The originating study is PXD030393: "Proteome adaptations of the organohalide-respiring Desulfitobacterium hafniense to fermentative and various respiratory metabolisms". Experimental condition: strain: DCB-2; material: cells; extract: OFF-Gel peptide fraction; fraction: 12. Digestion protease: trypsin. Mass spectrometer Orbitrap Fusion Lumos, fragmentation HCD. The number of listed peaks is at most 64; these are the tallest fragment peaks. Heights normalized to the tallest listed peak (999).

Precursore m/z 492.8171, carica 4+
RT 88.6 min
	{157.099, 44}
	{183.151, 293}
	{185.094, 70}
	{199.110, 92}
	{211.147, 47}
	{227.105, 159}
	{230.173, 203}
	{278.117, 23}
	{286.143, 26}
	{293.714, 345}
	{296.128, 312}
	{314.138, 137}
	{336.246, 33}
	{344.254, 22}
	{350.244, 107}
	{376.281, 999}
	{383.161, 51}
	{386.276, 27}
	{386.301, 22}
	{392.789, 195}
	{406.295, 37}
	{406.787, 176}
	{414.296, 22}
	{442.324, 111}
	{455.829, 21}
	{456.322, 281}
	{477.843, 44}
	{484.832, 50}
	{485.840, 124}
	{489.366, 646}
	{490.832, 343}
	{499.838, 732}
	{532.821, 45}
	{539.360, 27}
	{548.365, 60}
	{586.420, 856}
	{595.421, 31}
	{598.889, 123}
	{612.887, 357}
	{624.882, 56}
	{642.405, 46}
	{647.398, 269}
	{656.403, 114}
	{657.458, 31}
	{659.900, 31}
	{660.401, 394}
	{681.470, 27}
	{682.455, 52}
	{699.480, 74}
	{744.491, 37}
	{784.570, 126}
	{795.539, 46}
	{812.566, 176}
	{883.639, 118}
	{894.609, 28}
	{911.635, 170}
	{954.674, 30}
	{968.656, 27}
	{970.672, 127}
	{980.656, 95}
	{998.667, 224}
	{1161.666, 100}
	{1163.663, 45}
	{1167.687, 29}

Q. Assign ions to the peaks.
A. 376.281 = y1 | 489.366 = y2 | 586.420 = y3 | 293.714 = y3(2+) | 657.458 = y4 | 744.491 = y5 | 386.276 = b1 | 699.480 = b4 | 350.244 = b4(2+) | 812.566 = b5 | 406.787 = b5(2+) | 911.635 = b6 | 456.322 = b6(2+) | 998.667 = b7 | 499.838 = b7(2+) | 548.365 = b8(2+) | 612.887 = b9(2+) | 656.403 = b10(2+) | 595.421 = b3-17 | 681.470 = b4-18 | 682.455 = b4-17 | 795.539 = b5-17 | 894.609 = b6-17 | 980.656 = b7-18 | 490.832 = b7-18(2+) | 539.360 = b8-18(2+) | 647.398 = b10-18(2+) | 784.570 = a5 | 883.639 = a6 | 970.672 = a7 | 157.099 = int(SP-28) | 183.151 = int(PI-28) | 185.094 = int(SP) | 199.110 = int(PE-28) | 211.147 = int(PI) | 227.105 = int(PE) | 296.128 = int(SPE-18) | 314.138 = int(SPE) | 230.173 = whole tag

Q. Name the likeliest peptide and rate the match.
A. [TMT6plex]-RIISIVSPESAPIK[TMT6plex] [almost certain, 99%]

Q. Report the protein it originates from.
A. Putative regulatory protein Dhaf_3895 (Dhaf_3895, B8FSC3), residues 18 to 31.